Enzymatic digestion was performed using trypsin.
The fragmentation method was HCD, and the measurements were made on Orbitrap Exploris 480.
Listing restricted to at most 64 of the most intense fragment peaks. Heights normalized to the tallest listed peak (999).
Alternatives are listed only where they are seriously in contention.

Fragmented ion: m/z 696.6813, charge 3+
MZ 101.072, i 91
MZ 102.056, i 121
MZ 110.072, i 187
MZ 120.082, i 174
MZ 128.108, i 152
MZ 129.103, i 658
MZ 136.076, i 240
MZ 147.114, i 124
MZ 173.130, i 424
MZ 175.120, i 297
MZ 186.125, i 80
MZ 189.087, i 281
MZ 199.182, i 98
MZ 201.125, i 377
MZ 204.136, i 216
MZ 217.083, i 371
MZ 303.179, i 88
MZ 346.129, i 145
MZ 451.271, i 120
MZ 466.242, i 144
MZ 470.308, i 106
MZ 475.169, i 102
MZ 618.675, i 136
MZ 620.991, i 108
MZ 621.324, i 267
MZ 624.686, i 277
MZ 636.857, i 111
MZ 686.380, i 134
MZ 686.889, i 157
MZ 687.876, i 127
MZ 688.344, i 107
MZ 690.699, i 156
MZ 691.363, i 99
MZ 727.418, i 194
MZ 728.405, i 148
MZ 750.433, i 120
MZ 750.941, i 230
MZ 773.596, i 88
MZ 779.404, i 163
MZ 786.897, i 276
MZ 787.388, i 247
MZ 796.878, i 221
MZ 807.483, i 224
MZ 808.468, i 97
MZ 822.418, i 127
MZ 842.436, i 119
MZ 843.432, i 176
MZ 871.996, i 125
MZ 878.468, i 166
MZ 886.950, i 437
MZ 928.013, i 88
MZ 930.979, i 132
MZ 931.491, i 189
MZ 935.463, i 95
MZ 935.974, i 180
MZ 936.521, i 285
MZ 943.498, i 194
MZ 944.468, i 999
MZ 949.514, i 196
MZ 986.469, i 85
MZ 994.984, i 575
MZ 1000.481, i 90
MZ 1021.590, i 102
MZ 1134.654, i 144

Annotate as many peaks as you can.
175.120	y(1)
451.271	y(3)
727.418	y(5)
842.436	y(6)
943.498	y(7)
786.897	y(12)^2+
843.432	y(13)^2+
886.950	y(14)^2+
944.468	y(15)^2+
994.984	y(16)^2+
201.125	b(2)
935.463	y(15)-H2O^2+
986.469	y(16)-NH3^2+
173.130	a(2)
346.129	int ETD
475.169	int EETD
101.072	Q immonium
102.056	E immonium
136.076	Y immonium

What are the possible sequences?
1) VTDSLSRQEETDYLYLR (prob. 99%)

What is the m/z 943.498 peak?
m/z 943.498 corresponds to y(7), i.e. the last 7 residues (TDYLYLR), charge 1+.

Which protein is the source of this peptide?
Cytochrome-c3 hydrogenase, gamma subunit (DEACI_4026, A0A8S0VYM7), residues 72 to 88.

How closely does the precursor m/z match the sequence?
Error in ppm: +2.4 (calculated m/z 696.6796).

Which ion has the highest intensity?
At m/z 944.468: y(15)^2+, corresponding to the last 15 residues (DSLSRQEETDYLYLR), charge 2+.